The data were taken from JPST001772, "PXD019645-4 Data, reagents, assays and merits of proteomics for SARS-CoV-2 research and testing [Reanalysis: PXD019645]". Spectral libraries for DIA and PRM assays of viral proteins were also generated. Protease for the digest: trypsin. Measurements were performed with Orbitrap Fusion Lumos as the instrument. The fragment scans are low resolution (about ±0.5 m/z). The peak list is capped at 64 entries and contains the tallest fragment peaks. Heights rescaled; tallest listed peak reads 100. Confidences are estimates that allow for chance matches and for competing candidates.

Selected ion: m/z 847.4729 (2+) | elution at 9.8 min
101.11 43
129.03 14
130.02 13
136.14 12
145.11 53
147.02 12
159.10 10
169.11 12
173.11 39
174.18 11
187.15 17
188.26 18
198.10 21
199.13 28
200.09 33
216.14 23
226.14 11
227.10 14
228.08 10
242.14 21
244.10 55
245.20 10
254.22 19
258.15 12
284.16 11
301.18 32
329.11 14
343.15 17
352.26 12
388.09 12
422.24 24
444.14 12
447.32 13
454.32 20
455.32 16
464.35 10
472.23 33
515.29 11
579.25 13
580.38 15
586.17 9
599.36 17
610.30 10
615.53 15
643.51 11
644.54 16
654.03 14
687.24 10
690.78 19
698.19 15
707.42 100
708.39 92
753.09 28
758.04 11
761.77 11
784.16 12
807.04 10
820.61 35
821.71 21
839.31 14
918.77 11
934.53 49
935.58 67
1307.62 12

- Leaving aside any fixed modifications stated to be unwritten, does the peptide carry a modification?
  No reportable modification.

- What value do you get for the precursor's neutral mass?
  1692.931 Da, calculated as (m/z − 1.00728) × 2.

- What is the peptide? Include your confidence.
  TAQSSWVNLPRPLPK, confident

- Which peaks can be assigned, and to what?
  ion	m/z
y1-H2O+	129.03
a2+	145.11
y1+	147.02
Imm-W	159.10
b2+	173.11
y2-H2O+	226.14
y2-NH3+	227.10
y2+	244.10
b3-NH3+	284.16
b3+	301.18
b4+	388.09
a5+	447.32
y4+	454.32
y5+ or y10++	610.30
y11++	654.03
y6+	707.42
y7+	820.61
y7+ M+1	821.71
y8+	934.53

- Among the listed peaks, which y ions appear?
  y1, y2, y4, y6, y7, y8 and y11.

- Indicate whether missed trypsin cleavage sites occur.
  No site was missed.

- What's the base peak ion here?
  m/z 707.42, ion y6+, the last 6 residues (PRPLPK), charge 1+.

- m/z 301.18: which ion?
  The peak at m/z 301.18 is assigned to b3+, which represents the first 3 residues (TAQ), charge 1+.